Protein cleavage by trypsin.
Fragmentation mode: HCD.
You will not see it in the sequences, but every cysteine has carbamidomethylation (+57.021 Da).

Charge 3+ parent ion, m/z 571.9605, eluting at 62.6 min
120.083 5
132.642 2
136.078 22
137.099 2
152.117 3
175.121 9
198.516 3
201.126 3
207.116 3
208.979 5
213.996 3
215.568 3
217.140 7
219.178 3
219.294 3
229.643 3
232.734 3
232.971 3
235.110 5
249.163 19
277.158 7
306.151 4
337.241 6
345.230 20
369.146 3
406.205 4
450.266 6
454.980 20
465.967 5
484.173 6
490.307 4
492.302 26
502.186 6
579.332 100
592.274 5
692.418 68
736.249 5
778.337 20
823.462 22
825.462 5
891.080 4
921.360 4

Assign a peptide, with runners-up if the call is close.
- LYEGEADIMISFAVR - almost certain

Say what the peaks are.
120.083 is F immonium; 136.078 is Y immonium; 175.121 is y1; 201.126 is internal IS; 207.116 is internal SF-28; 235.110 is internal SF; 249.163 is a2; 277.158 is b2; 306.151 is internal SFA; 345.230 is y3; 406.205 is b3; 492.302 is y4; 579.332 is y5; 592.274 is b5; 692.418 is y6; 778.337 is b7; 823.462 is y7

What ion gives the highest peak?
Ion y5 is the peak at m/z 579.332: the last 5 residues (SFAVR), charge 1+.

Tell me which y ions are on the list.
y1, y3, y4, y5, y6 and y7.

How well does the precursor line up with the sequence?
Calculation gives m/z 571.9554, hence an error of +8.9 ppm.

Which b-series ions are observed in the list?
b2, b3, b5 and b7.